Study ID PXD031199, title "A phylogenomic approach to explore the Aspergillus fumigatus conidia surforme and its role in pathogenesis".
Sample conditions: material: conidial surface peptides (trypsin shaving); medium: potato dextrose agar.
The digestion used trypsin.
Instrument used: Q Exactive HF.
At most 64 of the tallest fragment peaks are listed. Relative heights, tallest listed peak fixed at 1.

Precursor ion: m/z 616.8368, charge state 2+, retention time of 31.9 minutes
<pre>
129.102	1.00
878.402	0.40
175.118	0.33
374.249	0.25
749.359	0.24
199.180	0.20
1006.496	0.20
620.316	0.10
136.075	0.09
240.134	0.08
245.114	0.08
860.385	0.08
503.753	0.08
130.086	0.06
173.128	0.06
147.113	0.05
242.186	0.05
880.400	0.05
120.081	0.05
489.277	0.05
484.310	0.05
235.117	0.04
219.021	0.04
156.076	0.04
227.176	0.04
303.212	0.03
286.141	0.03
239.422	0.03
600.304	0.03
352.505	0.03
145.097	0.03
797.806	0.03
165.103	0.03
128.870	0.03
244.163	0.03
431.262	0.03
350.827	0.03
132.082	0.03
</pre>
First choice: LLKEEMDAKR
Confidence: very high, 99%
Modifications: none
Error: -0.3 ppm
Precursor neutral mass: 1231.659 Da
Stretches of unproven order: none
Assigned peaks: 175.12 (y1), 199.18 (a2), 227.18 (b2), 242.19 (int. LK), 303.21 (y2), 374.25 (y3), 484.31 (b4), 489.28 (y4), 503.75 (y8^2+), 620.32 (y5), 749.36 (y6), 860.39 (y7-H2O), 878.40 (y7), 1006.50 (y8)